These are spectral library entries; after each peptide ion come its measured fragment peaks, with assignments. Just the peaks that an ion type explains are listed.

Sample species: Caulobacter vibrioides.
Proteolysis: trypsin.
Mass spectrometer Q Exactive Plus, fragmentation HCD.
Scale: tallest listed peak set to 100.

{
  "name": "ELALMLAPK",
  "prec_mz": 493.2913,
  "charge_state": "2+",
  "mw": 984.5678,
  "mz_array": [70.066, 84.081, 86.097, 102.056, 129.102, 147.113, 157.134, 185.129, 215.139, 226.155, 243.134, 244.165, 315.201, 409.247, 428.288, 559.327, 672.410, 743.449],
  "intensity_array": [8, 11, 100, 6, 12, 21, 10, 8, 49, 7, 8, 70, 19, 8, 11, 25, 10, 21],
  "annotation": ["P immonium", "K-NH3 immonium", "L/I immonium", "a1+", "y1-H2O+", "y1+", "LA-CO internal", "LA internal", "a2+", "y2-H2O+", "b2+", "y2+", "y3+", "b4-H2O+", "y4+", "y5+", "y6+", "y7+"]
}
Probability: 99%

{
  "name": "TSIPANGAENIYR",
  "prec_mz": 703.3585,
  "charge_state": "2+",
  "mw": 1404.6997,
  "mz_array": [161.092, 171.077, 175.119, 189.087, 282.181, 283.141, 284.160, 338.183, 543.771, 544.263, 552.775, 565.312, 609.319, 694.346, 765.382, 822.409, 919.426, 936.454, 1007.489, 1087.518, 1104.542],
  "intensity_array": [6, 11, 12, 23, 5, 21, 20, 7, 4, 20, 52, 10, 6, 16, 6, 17, 4, 36, 25, 8, 100],
  "annotation": ["a2+", "b2-H2O+", "y1+", "b2+", "IPA internal", "PAN internal", "b3-H2O+", "y2+", "y10-H2O++", "y10-NH3++", "y10++", "y4+", "y11++", "y5+", "y6+", "y7+", "y8-NH3+", "y8+", "y9+", "y10-NH3+", "y10+"]
}
Probability: 99%

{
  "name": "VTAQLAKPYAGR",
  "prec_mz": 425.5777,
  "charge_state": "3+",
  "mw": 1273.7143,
  "mz_array": [101.071, 129.066, 136.076, 145.097, 155.081, 158.092, 173.092, 173.129, 175.119, 183.113, 200.103, 200.140, 201.123, 214.155, 232.141, 242.149, 254.150, 282.150, 301.150, 303.177, 313.186, 346.196, 384.225, 414.235, 438.259, 466.239, 493.780, 502.286, 537.806, 546.267, 563.293, 588.332, 691.386, 762.424, 875.515],
  "intensity_array": [36, 6, 2, 16, 3, 3, 14, 43, 12, 18, 48, 17, 24, 8, 2, 7, 3, 8, 18, 6, 15, 6, 3, 8, 10, 9, 20, 7, 17, 4, 100, 13, 23, 40, 22],
  "annotation": ["Q immonium", "AG internal", "Y immonium", "TA-CO internal", "TA-H2O internal", "y1-NH3+", "TA internal", "a2+", "y1+", "b2-H2O+", "AQ internal", "AK internal", "b2+", "QL-CO internal", "y2+", "QL internal", "b3-H2O+", "y5++", "TAQ internal", "y3+", "AQL internal", "y6++", "AQLA internal", "TAQL internal", "y8++", "y4+", "y9-NH3++", "y9++", "y10++", "y5-NH3+", "y5+", "y11++", "y6+", "y7+", "y8+"]
}
Probability: 99%

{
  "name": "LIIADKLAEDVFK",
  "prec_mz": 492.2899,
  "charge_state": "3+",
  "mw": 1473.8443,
  "mz_array": [120.081, 129.102, 130.087, 147.113, 157.133, 185.128, 199.180, 227.175, 244.128, 294.180, 393.251, 533.286, 568.303, 624.843, 708.349, 821.434],
  "intensity_array": [26, 56, 7, 26, 20, 7, 100, 28, 6, 17, 7, 6, 16, 10, 30, 18],
  "annotation": ["F immonium", "y1-H2O+", "y1-NH3+", "y1+", "IA-CO internal", "IA internal", "a2+", "b2+", "DK internal", "y2+", "y3+", "b10-NH3++", "y10++", "y11++", "y6+", "y7+"]
}
Probability: 99%